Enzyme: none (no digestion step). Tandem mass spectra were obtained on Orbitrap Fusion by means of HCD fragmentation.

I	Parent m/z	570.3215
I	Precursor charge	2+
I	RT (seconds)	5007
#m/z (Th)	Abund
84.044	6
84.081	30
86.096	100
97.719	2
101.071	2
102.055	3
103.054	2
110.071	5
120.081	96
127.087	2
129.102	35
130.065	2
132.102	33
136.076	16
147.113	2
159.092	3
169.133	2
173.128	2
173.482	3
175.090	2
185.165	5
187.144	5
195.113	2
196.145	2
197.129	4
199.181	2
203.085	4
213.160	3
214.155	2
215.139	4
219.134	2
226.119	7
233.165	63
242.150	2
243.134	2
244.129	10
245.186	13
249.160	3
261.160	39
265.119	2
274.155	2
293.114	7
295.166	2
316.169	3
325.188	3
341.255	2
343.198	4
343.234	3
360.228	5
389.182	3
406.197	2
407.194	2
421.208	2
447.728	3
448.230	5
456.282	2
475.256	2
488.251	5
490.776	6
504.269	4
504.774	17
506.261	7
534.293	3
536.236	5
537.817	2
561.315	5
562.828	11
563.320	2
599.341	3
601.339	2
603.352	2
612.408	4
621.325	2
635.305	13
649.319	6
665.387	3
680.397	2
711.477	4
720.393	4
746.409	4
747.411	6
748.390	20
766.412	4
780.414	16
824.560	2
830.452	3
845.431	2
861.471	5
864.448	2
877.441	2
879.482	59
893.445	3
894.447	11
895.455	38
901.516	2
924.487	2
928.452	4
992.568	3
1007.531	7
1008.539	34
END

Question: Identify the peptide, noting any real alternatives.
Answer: FLVDKYEIL
Est. probability: 99%
Alternative assignments: nothing close

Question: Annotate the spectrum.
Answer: 84.044: Imm-E-18, 84.081: Imm-K-17, 86.096: Imm-L/I, 102.055: Imm-E, 120.081: Imm-F, 132.102: y1, 136.076: Imm-Y, 185.165: internal-LV-28, 213.160: internal-LV, 215.139: internal-EI-28, 233.165: a2, 243.134: internal-EI, 244.129: internal-DK, 245.186: y2, 261.160: b2, 265.119: internal-YE-28, 293.114: internal-YE, 343.198: internal-VDK, 360.228: b3, 406.197: internal-YEI, 407.194: internal-DKY, 421.208: internal-KYE, 448.230: b7^2, 456.282: internal-LVDK, 475.256: b4, 504.774: b8^2, 506.261: internal-VDKY, 534.293: internal-KYEI, 536.236: internal-DKYE, 561.315: parent-18^2, 603.352: b5, 665.387: y5, 766.412: b6, 780.414: y6, 861.471: y7-18, 877.441: b7-18, 879.482: y7, 895.455: b7, 992.568: y8, 1008.539: b8
Likely co-fragmented peptide: KLVEEFM(ox)LL/2 at m/z 569.31, with 341.255: b3, 599.341: b5, 746.409: b6, 893.445: b7